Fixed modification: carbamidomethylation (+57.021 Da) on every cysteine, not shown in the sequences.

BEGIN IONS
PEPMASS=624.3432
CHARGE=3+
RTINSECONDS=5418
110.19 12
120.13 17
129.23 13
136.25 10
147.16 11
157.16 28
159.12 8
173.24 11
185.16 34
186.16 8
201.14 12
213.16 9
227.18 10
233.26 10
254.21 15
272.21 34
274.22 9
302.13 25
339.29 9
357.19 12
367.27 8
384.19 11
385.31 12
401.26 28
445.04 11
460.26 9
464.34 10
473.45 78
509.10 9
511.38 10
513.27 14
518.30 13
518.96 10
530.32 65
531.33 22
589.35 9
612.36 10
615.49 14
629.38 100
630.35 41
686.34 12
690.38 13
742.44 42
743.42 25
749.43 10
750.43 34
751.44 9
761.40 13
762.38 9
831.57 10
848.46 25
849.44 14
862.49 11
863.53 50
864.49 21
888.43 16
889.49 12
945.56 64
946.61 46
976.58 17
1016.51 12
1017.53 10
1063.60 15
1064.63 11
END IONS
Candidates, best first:
1. (+26.02)-QFVEVIIAPSATEEALK (prob. 90%)
PTMs: an acetaldehyde adduct on the N-terminus
Calculated mass: 1870.0088 Da
Precursor error: -0.5 ppm
Bonds covered: 13 of 16
Precursor neutral mass: 1870.008 Da
Residues the ladder does not order: Q1-F2, E14-L16
Annotated peaks: 120.13 [imm(F)] | 147.16 [y1] | 274.22 [a2] | 302.13 [b2] | 384.19 [b3-17] | 401.26 [b3] | 460.26 [y4] | 473.45 [y9(2+)] | 509.10 [y10(2+)] | 513.27 [b4-17] | 530.32 [b4] | 531.33 [b4 M+1] | 589.35 [y5] | 612.36 [b5-17] | 629.38 [b5] | 630.35 [b5 M+1] | 690.38 [y6] | 742.44 [b6] | 761.40 [y7] | 848.46 [y8] | 849.44 [y8 M+1] | 945.56 [y9] | 946.61 [y9 M+1] | 1016.51 [y10]

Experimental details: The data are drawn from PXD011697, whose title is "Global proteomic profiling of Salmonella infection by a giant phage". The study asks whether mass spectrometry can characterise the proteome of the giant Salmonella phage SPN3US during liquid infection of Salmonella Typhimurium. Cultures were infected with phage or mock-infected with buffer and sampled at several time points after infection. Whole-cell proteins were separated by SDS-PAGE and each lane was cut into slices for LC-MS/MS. Sample conditions: organism: Salmonella enterica serovar Typhimurium; material: cells; medium: M9CA medium with glucose. Protease: trypsin. Recorded on Orbitrap Fusion Lumos. MS2 resolution: low (0.5 m/z tolerance).